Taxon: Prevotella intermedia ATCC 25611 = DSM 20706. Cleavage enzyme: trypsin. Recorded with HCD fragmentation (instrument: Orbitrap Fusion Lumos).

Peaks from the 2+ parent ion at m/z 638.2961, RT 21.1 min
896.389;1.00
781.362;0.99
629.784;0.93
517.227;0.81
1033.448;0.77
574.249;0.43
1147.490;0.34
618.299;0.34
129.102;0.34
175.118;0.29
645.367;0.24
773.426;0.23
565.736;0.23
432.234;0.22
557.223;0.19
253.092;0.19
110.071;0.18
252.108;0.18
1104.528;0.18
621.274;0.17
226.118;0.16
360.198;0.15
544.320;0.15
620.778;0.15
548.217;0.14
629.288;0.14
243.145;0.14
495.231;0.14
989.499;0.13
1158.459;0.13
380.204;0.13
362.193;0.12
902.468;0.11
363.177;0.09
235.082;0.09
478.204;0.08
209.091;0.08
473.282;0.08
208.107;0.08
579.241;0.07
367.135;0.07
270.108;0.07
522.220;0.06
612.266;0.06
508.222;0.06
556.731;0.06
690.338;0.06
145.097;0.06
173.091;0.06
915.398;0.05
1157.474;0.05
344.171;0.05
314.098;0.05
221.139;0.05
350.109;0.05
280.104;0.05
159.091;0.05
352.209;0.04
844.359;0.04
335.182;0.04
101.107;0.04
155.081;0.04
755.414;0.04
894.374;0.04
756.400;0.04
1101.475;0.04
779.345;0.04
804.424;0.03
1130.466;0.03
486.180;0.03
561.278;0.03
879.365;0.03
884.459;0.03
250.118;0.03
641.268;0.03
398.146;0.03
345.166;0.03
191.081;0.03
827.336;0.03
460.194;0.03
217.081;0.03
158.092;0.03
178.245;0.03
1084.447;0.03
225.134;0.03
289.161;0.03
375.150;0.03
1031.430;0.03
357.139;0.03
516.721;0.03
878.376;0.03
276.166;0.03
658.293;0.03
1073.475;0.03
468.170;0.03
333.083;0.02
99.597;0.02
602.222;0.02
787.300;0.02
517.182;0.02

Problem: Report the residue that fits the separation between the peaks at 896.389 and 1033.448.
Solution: The residue mass of histidine (H) is 137.059, which matches the gap of 137.059.

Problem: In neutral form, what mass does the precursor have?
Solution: 1274.578 Da, obtained as 2 × (m/z − 1.00728).

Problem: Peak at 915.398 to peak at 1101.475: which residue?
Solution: The observed gap, 186.077, agrees with the residue mass of tryptophan (W), 186.079.

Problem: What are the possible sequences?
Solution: KNHDYGEAWR (99%)

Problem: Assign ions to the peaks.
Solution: 175.12: y1, 432.23: y3, 561.28: y4, 618.30: y5, 781.36: y6, 896.39: y7, 1033.45: y8, 517.23: y8++, 1147.49: y9, 574.25: y9++, 243.15: b2, 380.20: b3, 495.23: b4, 658.29: b5, 844.36: b7, 915.40: b8, 1101.48: b9, 158.09: y1-NH3, 344.17: y2-NH3, 878.38: y7-H2O, 879.37: y7-NH3, 508.22: y8-H2O++, 1130.47: y9-NH3, 565.74: y9-NH3++, 225.13: b2-H2O, 226.12: b2-NH3, 362.19: b3-H2O, 363.18: b3-NH3, 478.20: b4-NH3, 641.27: b5-NH3, 827.34: b7-NH3, 1084.45: b9-NH3, 101.11: a1, 352.21: a3, 1073.48: a9, 629.29: precursor-H2O++, 629.78: precursor-NH3++, 252.11: int NH, 253.09: int HD, 367.14: int NHD, 110.07: imm. H, 159.09: imm. W
Probably co-isolated: ATDSEQTAIANR, charge 2, m/z 638.81; its peaks: 173.09: b2, 289.16: y2, 360.20: y3, 375.15: b4, 473.28: y4, 544.32: y5, 645.37: y6, 773.43: y7, 902.47: y8, 989.50: y9, 1104.53: y10